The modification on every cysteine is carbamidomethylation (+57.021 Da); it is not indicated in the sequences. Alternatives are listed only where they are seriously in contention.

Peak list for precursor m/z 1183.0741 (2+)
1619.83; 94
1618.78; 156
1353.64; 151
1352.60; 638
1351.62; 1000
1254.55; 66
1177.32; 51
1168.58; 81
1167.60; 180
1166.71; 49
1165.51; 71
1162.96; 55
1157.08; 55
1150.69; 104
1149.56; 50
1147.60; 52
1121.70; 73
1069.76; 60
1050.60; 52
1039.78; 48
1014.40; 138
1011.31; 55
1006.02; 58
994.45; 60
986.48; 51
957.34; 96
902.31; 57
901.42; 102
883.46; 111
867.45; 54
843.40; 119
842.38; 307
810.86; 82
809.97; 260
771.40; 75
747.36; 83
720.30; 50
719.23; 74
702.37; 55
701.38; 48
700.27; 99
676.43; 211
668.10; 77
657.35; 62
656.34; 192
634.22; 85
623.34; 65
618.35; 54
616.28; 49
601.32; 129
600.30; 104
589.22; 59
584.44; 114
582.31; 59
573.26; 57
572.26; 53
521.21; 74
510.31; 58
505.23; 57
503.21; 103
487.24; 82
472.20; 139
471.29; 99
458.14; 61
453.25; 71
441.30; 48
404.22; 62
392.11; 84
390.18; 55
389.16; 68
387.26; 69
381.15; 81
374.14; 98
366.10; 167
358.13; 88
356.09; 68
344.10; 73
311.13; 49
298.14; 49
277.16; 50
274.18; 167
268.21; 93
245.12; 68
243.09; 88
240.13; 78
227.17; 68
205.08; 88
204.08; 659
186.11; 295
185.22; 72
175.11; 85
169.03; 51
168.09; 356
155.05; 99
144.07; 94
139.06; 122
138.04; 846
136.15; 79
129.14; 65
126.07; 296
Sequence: LLQ[+0.9840]DEFPGIPSPLDAAVECHR
Assignment confidence: almost certain, 98%
Next best: n/a
Modifications: deamidation on Q3; Formula: C104H161N27O34S; Cleavages seen: 16 of 20; Source protein: Hemopexin (HPX, P02790); Taxon: Homo sapiens; Neutral mass: 2364.134 Da; Residues whose order the peaks leave open: P7-G8, P12-L13, C19-H20
Fragment ions: 175.11 is y1, 227.17 is b2, 356.09 is b3, 453.25 is b4-H2O, 471.29 is b4, 472.20 is y3, 572.26 is a5, 582.31 is b5-H2O, 584.44 is y10^2+, 600.30 is b5, 601.32 is y4, 676.43 is y12^2+, 700.27 is y5, 701.38 is y5 13C, 747.36 is b6, 771.40 is y6, 809.97 is y15^2+, 842.38 is y7, 843.40 is y7 13C, 883.46 is b8-H2O, 901.42 is b8, 902.31 is b8 13C, 957.34 is y8, 986.48 is a9, 1014.40 is b9, 1149.56 is y10-H2O, 1167.60 is y10, 1168.58 is y10 13C, 1254.55 is y11, 1351.62 is y12, 1352.60 is y12 13C, 1618.78 is y15, 1619.83 is y15 13C

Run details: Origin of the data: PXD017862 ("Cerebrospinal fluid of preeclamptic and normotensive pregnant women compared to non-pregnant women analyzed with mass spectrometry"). Sample from Homo sapiens. The sample: material: cerebrospinal fluid; clinical group: non-pregnant. Protease for the digest: trypsin. Instrument: Orbitrap Fusion Lumos; fragmentation: HCD. Fragment masses are of low resolution, good to about 0.5 m/z.